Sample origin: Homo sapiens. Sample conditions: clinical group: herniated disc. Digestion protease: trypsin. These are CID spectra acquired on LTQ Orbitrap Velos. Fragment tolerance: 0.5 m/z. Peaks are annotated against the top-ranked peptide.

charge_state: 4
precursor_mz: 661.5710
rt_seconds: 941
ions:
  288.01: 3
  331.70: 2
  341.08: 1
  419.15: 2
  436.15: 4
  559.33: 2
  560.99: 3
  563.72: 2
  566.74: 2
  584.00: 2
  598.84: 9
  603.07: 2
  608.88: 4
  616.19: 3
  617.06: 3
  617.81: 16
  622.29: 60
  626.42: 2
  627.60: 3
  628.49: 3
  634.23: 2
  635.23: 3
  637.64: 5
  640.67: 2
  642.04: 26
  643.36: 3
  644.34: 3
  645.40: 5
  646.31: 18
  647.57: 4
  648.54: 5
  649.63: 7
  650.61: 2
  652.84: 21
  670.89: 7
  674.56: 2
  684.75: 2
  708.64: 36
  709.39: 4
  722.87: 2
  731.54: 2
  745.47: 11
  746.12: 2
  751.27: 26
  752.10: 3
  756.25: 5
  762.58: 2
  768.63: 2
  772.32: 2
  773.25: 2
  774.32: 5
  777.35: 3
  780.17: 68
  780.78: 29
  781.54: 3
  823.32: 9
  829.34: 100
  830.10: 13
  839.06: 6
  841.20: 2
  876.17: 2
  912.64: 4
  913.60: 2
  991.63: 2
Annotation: 436.15 y3+ +NFR, 777.35 y6+ +DPE, 772.32 y12++, 598.84 y14+++ +LH, 642.04 y15+++ +E, 708.64 y17+++ +LS, 751.27 y18+++ +Q, 780.17 y19+++ +S, 829.34 y20+++ +F, 823.32 y20-H2O+++
Peptide call: GTFSQLSELHC(pam)DKLHVDPENFR (0.85)
Theoretical neutral mass: 2642.2547 Da | Precursor error: +0.1 ppm | Share of listed intensity explained: 48% | Protein match: Hemoglobin subunit delta (HBD, P02042) | Residues: 84-105 | Measured neutral mass: 2642.255 Da | Residues whose order the peaks leave open: G1-T2, L6-S7, L9-H10, C11-V16, D17-E19, N20-R22